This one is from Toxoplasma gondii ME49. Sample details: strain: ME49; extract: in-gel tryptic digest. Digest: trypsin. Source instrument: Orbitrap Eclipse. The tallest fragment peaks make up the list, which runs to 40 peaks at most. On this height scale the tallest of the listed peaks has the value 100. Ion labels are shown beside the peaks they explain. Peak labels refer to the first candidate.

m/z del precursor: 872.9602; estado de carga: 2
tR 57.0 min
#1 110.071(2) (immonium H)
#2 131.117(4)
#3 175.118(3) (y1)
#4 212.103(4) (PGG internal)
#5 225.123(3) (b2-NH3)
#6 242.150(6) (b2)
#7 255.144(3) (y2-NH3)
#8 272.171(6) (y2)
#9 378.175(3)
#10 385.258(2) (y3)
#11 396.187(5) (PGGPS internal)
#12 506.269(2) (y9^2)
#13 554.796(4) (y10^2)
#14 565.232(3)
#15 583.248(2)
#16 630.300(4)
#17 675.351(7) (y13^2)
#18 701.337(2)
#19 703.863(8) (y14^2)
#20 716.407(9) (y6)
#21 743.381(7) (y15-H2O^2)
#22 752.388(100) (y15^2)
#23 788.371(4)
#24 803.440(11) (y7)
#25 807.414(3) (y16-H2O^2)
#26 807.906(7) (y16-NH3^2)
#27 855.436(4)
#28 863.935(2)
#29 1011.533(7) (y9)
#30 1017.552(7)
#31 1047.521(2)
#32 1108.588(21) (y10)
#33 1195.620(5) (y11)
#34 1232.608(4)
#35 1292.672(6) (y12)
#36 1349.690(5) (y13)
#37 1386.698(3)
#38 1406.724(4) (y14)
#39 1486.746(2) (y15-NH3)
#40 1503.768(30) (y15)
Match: LQPGGPSPHASPFSLPR
Assignment confidence: 99%
Modifications: none
Elemental formula: C79H121N23O22
Calculated monoisotopic mass: 1743.9057 Da
Share of listed intensity explained: 86%
Protein match: Myosin F (TGME49_278870, A0A125YRU2)